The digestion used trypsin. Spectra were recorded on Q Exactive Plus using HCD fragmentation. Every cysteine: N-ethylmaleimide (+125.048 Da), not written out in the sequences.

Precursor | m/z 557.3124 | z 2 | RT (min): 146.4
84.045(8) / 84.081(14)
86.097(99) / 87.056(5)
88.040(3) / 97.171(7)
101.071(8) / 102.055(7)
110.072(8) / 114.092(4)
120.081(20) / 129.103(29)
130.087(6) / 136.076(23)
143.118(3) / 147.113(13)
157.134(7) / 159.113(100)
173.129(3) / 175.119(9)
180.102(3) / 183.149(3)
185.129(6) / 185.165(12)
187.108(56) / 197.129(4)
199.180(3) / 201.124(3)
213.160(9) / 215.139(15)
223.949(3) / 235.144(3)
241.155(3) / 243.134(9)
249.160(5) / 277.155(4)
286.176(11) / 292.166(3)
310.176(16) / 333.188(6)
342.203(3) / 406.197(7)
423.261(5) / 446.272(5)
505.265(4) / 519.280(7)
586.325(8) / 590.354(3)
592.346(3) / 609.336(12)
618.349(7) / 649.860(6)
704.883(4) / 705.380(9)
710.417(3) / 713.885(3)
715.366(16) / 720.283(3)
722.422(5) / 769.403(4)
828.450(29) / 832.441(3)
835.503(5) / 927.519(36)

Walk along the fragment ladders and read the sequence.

Converting the precursor at m/z 557.3124 (2+) to neutral mass gives 1112.610 Da.

Starting from water plus a proton (19.018), the y series reads from the C-terminus:
y1 147.113: +128.095 = K
y2 310.176: +163.063 = Y
y3 423.261: +113.085 = L/I
y4 586.325: +163.064 = Y
y5 715.366: +129.041 = E
y6 828.450: +113.084 = L/I
y7 927.519: +99.069 = V
Gap from the last y ion to MH+: 186.10 = a gap that could be W, or S + V

From a start of one proton (1.007), the b ions read from the N-terminal end:
b2 187.108: +186.101 = a gap that could be S + V
b3 286.176: +99.068 = V

Together the steps give <186.101>VLEYLYK, with each open stretch written as its mass. L is written for L/I.

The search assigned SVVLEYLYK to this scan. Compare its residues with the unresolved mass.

SV accounts for the 186.101 gap (calc. 186.100).
The whole peptide comes to 1112.612 Da, against 1112.610 measured.

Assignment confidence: 99%
What each peak is: 159.113 = a2+; 86.097 = immonium L/I; 187.108 = b2+; 927.519 = y7+; 828.450 = y6+; 129.103 = y1-H2O+; 136.076 = immonium Y; 715.366 = y5+; 310.176 = y2+; 215.139 = int. LE-CO; 84.081 = immonium K-NH3; 147.113 = y1+; 185.165 = int. VL-CO; 286.176 = b3+; 243.134 = int. LE; 213.160 = int. VL; 84.045 = immonium E-H2O; 586.325 = y4+; 102.055 = immonium E; 406.197 = int. LEY; 519.280 = int. LEYL; 130.087 = y1-NH3+; 249.160 = int. YL-CO; 423.261 = y3+; 505.265 = int. VLEY; 277.155 = int. YL; 342.203 = int. VLE; 292.166 = y2-H2O+